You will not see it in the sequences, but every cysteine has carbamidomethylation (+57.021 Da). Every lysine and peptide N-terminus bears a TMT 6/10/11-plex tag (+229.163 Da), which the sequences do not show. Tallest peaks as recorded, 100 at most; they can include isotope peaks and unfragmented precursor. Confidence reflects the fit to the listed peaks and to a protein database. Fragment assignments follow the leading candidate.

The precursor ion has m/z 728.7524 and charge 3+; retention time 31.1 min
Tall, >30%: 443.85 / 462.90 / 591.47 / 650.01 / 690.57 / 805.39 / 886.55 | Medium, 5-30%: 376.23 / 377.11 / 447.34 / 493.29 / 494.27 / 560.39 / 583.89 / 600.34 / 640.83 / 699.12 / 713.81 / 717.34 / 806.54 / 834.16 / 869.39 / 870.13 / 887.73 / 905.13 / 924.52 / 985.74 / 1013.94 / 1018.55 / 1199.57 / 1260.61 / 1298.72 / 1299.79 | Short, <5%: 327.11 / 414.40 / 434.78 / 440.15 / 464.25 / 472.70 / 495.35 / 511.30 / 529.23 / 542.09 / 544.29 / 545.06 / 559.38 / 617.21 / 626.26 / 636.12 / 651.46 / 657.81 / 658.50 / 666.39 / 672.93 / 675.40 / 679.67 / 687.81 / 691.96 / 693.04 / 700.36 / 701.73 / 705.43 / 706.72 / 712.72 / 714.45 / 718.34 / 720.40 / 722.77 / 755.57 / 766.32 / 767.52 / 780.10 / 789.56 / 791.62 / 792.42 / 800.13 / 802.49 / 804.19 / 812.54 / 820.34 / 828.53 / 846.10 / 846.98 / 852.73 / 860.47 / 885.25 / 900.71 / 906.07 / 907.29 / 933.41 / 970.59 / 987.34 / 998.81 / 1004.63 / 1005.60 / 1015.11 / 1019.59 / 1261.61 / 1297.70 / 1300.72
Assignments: [(376.23, "y1 +K"), (447.34, "y2 +A"), (560.39, "y3 +L"), (675.40, "y4 +D"), (789.56, "y6 +GG"), (886.55, "y7 +P"), (443.85, "y7(2+)"), (985.74, "y8 +V"), (493.29, "y8(2+)"), (690.57, "y12(2+)"), (805.39, "b5"), (1199.57, "b9"), (600.34, "b9(2+)"), (1298.72, "b10 +V"), (650.01, "b10(2+)"), (869.39, "b15(2+)"), (905.13, "b16(2+) +A"), (714.45, "y5-H2O"), (591.47, "b9-H2O(2+)"), (806.54, "b5 M+1"), (887.73, "y7 M+1"), (1299.79, "b10 M+1")]
Match: GINYQPPTVVPGGDLAK
ID confidence: 99%
Lower-ranked matches: -
Chemical formula: C94[13C]8H164N22[15N]2O28 | Theoretical neutral mass: 2183.2356 Da | Error: -0.1 ppm | Cleavages seen: 8 of 16 | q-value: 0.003 | Measured neutral mass: 2183.235 Da

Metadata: The sample material stems from Homo sapiens. Conditions of this sample: material: cell line lysate. Protease used: trypsin. Fragmentation by CID; spectra measured on Orbitrap Fusion. MS2 resolution: low (0.5 m/z tolerance).